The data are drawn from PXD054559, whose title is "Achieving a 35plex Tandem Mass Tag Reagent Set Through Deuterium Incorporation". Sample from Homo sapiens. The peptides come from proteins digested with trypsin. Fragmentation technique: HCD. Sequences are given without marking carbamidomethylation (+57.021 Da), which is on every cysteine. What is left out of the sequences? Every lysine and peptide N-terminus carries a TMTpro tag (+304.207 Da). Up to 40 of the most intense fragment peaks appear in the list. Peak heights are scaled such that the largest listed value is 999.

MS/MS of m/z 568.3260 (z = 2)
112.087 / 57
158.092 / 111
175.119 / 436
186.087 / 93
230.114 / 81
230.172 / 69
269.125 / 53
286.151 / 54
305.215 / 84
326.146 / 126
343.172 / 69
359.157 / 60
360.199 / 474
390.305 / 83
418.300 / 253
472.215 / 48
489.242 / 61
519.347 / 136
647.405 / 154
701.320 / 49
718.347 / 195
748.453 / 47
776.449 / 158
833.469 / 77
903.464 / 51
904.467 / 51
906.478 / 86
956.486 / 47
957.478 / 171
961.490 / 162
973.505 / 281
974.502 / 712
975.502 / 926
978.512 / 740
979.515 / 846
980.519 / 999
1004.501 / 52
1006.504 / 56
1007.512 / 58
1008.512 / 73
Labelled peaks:
m/z 175.119: y1 +R
m/z 360.199: y3 +GQ
m/z 489.242: y4 +E
m/z 718.347: y6 +TQ
m/z 418.300: b1 +I
m/z 519.347: b2 +T
m/z 647.405: b3 +Q
m/z 776.449: b4 +E
m/z 833.469: b5 +G
m/z 158.092: y1-NH3
m/z 286.151: y2-NH3
m/z 343.172: y3-NH3
m/z 472.215: y4-NH3
m/z 701.320: y6-NH3
m/z 390.305: a1
m/z 748.453: a4
m/z 359.157: int TQE
m/z 112.087: imm R-NH3
m/z 305.215: whole tag
Best candidate: ITQEGQR
Probability correct: 99%
Molecular formula: C41[13C]7H83N13[15N]2O16 | Error: +5.0 ppm | Share of listed intensity explained: 31% | Bond coverage: 6 of 6 | Protein's organism: Homo sapiens | Precursor neutral mass: 1134.637 Da | Order not shown by the fragments: none